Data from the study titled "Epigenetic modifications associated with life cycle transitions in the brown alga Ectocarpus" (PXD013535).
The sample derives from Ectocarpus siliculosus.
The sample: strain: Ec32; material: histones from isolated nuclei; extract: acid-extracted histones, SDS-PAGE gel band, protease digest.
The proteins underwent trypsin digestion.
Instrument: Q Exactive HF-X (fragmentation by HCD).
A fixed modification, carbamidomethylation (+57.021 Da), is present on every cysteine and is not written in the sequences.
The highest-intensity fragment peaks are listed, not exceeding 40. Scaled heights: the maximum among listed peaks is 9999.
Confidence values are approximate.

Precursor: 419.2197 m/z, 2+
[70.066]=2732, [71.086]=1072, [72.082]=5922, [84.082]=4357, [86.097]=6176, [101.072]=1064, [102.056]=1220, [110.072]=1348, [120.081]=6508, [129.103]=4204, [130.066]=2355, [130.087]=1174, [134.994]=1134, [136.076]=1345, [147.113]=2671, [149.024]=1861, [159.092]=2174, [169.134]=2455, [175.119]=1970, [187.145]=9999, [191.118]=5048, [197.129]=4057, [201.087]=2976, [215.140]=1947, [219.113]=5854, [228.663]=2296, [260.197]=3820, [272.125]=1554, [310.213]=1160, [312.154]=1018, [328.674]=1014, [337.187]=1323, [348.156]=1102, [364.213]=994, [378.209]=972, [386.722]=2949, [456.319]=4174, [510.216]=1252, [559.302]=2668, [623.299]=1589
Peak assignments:
| m/z | ion |
|---|---|
| 175.12 | y1 |
| 510.22 | y4 |
| 623.30 | y5 |
| 312.15 | y5++ |
| 215.14 | b2 |
| 559.30 | y5-CH4SO |
| 197.13 | b2-H2O |
| 310.21 | b3-H2O |
| 187.15 | a2 |
| 86.10 | immonium L/I |
Best match: TIIM(ox)MGR
Confidence: 0.55
Alternative assignments: TIIMM(ox)GR (confidence 0.40)
These differ only in where the modification sits.
Source protein: EF2, translation elongation factor 2 (EF2, D7FZQ6)
Position in protein: 473-479
Organism: Ectocarpus siliculosus
Precursor neutral mass: 836.425 Da